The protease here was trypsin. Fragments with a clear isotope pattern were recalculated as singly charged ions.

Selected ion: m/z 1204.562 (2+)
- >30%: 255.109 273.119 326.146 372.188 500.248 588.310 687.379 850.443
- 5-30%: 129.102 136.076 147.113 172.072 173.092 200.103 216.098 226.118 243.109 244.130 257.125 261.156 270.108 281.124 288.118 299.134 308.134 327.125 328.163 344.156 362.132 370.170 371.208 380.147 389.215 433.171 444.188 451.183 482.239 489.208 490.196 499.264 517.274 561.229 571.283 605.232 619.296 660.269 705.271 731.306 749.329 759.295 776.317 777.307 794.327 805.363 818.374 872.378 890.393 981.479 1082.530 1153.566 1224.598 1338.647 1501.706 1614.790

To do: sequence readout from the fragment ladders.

Converting the precursor at m/z 1204.562 (2+) to neutral mass gives 2407.109 Da.

y series, reading in from the C-terminus, initial value water plus a proton (19.018):
y1 147.113: +128.095 = K
y2 261.156: +114.043 = N
y3 389.215: +128.059 = Q
y4 517.274: +128.059 = Q
y5 588.310: +71.036 = A
y6 687.379: +99.069 = V
y7 850.443: +163.064 = Y
y8 981.479: +131.036 = M
y9 1082.530: +101.051 = T
y10 1153.566: +71.036 = A
y11 1224.598: +71.032 = A
y12 1338.647: +114.049 = N
y13 1501.706: +163.059 = Y
y14 1614.790: +113.084 = L/I
Going from the last y ion to the whole peptide (MH+): 793.33 = residues not identified by this step

b series (read from the N-terminus; start 1.007, a proton):
b2 172.072: +171.065 = a mass that would fit G + N
b3 273.119: +101.047 = T
b4 344.156: +71.037 = A
b(n) 794.327: +450.171 = residues not identified by this step

So far the sequence reads [gap 171.065]TA[gap 450.171]LYNAATMYVAQQNK, with masses in place of the unread parts. Read L as L or I.

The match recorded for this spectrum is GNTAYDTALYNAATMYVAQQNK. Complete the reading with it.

Gap 171.065 -> GN (171.064)
Gap 450.171 -> YDTA (450.175)
The peptide's calculated mass is 2407.111 Da.

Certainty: confident
Peak identities: y5+ (588.310); b3-H2O+ (255.109); y6+ (687.379); y7+ (850.443); b3+ (273.119); b4-H2O+ (326.146); y4-NH3+ (500.248); y3-NH3+ (372.188); y12+ (1338.647); y13+ (1501.706); y2+ (261.156); imm. Y (136.076); y10+ (1153.566); y9+ (1082.530); y8+ (981.479); y4+ (517.274); y3+ (389.215); y11+ (1224.598); b8-NH3+ (777.307); b4+ (344.156); y1-H2O+ (129.102); int. TA (173.092); y14+ (1614.790); y4-H2O+ (499.264); int. DTA-H2O (270.108); int. TAYD (451.183); b2+ (172.072); y5-NH3+ (571.283); int. NT (216.098); b9-NH3+ (890.393); int. AQ (200.103); int. YDT (380.147); int. QN (243.109); int. QQ (257.125); b5-NH3+ (490.196); b5-H2O+ (489.208); b8+ (794.327); int. DTA (288.118); y2-NH3+ (244.130); y1+ (147.113); int. AQQ (328.163); b8-H2O+ (776.317); int. YDT-H2O (362.132)